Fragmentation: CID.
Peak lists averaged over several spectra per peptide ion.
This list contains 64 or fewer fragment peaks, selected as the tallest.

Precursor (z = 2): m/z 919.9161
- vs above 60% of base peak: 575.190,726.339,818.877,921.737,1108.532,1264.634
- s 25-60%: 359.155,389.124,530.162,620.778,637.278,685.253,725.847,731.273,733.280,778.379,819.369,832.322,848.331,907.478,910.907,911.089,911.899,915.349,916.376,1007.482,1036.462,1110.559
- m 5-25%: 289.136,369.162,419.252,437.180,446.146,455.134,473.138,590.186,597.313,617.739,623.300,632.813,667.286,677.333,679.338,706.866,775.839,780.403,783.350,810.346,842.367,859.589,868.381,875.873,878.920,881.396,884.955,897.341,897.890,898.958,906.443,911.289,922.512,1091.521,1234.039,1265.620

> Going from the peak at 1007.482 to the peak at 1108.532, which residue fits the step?
gap=101.050; residue=threonine (T); residue mass=101.048

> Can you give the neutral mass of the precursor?
1837.818 Da. Working: subtract the proton mass 1.00728 from the m/z, then multiply by 2.

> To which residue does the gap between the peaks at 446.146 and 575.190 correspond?
Gap 129.044: glutamate (E), residue mass 129.043.

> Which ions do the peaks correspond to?
1264.634 → y12
818.877 → y16++
575.190 → b6
1108.532 → y10
726.339 → y14++ M+1
731.273 → b8
725.847 → y14++
389.124 → b4
819.369 → y16++ M+1
778.379 → y7
915.349 → b10-H2O
1007.482 → y9
910.907 → parent-H2O++
832.322 → b9
359.155 → int(QTE)
1265.620 → y12 M+1
810.346 → y16-NH3++
419.252 → y4
906.443 → y8
783.350 → y15++
677.333 → y6
632.813 → y12++
446.146 → b5
1091.521 → y10-NH3

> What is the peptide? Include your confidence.
SDADGEGVTTQTEESGKK (very high)

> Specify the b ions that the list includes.
b4, b5, b6, b8 and b9.